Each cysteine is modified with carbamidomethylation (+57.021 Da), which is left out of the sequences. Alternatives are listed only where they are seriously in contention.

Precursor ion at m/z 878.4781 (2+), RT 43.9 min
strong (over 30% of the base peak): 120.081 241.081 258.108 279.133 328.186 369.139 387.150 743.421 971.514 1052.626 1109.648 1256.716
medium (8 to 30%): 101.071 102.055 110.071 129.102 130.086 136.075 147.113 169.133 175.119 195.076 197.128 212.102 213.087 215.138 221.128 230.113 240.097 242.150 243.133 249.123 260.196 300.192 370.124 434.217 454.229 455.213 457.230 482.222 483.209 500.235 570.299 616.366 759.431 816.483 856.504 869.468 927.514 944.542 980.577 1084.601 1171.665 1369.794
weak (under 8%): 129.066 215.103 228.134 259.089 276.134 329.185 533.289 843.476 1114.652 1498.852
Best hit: QEEIFGPVLPIVCVR, almost certain
Mods: only the fixed ones; Cleavages seen: 10 of 14; Taxon: Homo sapiens; Precursor neutral mass: 1754.942 Da; Stretches of unproven order: Q1-E2, P7-V8, P10-I11, C13-V14
Peak identities:
101.07 → a1
102.06 → E immonium
120.08 → F immonium
169.13 → internal-PV-CO
175.12 → y1
197.13 → internal-PV
215.14 → internal-EI-CO
230.11 → a2
240.10 → b2-H2O
241.08 → b2-NH3
243.13 → internal-EI
258.11 → b2
369.14 → b3-H2O
370.12 → b3-NH3
387.15 → b3
434.22 → y3
482.22 → b4-H2O
483.21 → b4-NH3
500.24 → b4
533.29 → y4
743.42 → y6
856.50 → y7
869.47 → precursor-H2O^2
1052.63 → y9
1109.65 → y10
1256.72 → y11
1369.79 → y12
1498.85 → y13

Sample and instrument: The sample was taken from Homo sapiens. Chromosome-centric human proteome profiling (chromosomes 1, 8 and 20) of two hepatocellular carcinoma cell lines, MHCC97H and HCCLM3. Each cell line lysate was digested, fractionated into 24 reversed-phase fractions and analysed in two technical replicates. Method used for fragmentation: HCD.